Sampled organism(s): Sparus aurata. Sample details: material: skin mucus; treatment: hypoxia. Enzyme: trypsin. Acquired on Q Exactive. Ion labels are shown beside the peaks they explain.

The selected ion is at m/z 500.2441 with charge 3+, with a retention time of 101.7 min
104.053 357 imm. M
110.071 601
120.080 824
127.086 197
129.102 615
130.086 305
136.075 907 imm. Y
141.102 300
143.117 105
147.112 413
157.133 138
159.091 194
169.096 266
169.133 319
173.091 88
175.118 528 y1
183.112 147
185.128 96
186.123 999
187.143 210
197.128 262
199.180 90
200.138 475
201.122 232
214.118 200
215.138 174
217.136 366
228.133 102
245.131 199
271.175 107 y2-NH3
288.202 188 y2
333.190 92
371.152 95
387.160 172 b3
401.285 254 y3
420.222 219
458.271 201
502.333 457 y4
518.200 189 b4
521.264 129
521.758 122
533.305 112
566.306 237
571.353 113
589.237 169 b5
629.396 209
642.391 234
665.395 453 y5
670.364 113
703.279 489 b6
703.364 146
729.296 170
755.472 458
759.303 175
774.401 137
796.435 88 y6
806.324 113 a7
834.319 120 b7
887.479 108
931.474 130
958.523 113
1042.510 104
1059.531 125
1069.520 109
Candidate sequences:
* RDDMANMYTLLR	99%
Elemental formula: C62H103N19O20S2; Theoretical neutral mass: 1497.7068 Da; Precursor error: +2.4 ppm; Backbone bonds with an ion: 9 of 11; Protein: Cullin-2 (CUL2, A0A671YU05); Taxon: Sparus aurata; Order not fixed by the main ion series: R1-D3